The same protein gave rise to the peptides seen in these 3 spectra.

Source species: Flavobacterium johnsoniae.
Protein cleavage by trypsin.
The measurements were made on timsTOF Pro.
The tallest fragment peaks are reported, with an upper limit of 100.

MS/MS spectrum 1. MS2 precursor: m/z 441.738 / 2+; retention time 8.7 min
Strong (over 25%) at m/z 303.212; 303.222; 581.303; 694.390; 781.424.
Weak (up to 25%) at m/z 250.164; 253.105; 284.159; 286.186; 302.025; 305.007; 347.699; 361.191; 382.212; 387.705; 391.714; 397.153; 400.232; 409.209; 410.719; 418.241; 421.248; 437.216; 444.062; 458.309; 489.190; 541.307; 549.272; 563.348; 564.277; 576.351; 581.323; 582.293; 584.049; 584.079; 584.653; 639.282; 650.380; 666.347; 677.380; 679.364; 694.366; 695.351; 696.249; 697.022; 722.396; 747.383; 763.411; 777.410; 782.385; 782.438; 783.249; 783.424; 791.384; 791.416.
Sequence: TSLYDKR 99%
Labelled peaks:
ion	m/z
y2 +KR	303.212
y3 +D	418.241
y4 +Y	581.303
y5 +L	694.390
y5²⁺	347.699
y6 +S	781.424
y2-NH3	286.186
y3-H2O	400.232
y4-NH3	564.277
y6-H2O	763.411
y6-H2O²⁺	382.212
b3-H2O	284.159

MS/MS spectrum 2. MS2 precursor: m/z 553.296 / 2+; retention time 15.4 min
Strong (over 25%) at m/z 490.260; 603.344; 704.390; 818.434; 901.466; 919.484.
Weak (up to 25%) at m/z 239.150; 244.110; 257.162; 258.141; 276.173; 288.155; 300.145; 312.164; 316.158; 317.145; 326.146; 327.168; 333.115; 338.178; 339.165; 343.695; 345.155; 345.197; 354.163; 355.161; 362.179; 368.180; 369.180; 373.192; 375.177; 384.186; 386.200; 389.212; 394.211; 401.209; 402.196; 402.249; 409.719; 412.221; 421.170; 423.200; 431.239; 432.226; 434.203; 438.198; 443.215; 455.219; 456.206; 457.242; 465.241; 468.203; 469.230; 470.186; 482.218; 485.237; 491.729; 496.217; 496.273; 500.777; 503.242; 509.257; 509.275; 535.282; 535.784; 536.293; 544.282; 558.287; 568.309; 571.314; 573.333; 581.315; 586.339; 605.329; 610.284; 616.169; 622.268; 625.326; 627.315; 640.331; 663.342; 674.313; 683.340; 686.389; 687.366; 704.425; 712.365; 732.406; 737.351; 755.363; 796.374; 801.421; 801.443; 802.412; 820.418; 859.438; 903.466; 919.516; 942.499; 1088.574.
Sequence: SVTNTLTNQK 99%
Labelled peaks:
ion	m/z
y3 +NQK	389.212
y4 +T	490.260
y5 +L	603.344
y6 +T	704.390
y7 +N	818.434
y7²⁺	409.719
y8 +T	919.484
b3 +SVT	288.155
b4 +N	402.196
b5 +T	503.242
y2-NH3	258.141
y6-H2O	686.389
y6-NH3	687.366
y6-H2O²⁺	343.695
y7-NH3²⁺	401.209
y8-H2O	901.466
y9-H2O²⁺	500.777
b4-H2O	384.186
b5-H2O	485.237
precursor-H2O²⁺	544.282
TNT internal	317.145
LTNQ internal	457.242

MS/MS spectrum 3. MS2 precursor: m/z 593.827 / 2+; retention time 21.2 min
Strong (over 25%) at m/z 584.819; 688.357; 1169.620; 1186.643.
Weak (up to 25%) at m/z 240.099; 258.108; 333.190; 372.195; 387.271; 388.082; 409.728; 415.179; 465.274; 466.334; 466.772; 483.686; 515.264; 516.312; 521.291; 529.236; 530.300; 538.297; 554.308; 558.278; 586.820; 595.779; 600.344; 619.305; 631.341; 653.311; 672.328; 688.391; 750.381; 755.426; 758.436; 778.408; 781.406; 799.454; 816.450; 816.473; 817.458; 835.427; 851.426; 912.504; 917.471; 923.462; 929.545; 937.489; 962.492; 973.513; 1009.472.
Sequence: QELKGDELVR 99%
Labelled peaks:
ion	m/z
y3 +LVR	387.271
y4 +E	516.312
y5 +D	631.341
y6 +G	688.357
y7 +K	816.450
y8 +L	929.545
y8²⁺	465.274
b2 +QE	258.108
y8-NH3	912.504
b2-H2O	240.099
b5-H2O	538.297
precursor-H2O²⁺	584.819
precursor	1186.643
GDEL internal	415.179

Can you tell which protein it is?
TonB-linked outer membrane protein, SusC/RagA family (SAMN05444388_10228, A0A1M5IBV6).

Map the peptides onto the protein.
QELKGDELVR (122-131), TSLYDKR (470-476), SVTNTLTNQK (527-536).

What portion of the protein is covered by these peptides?
The coverage comes to 27 of 1010 residues, or 3%.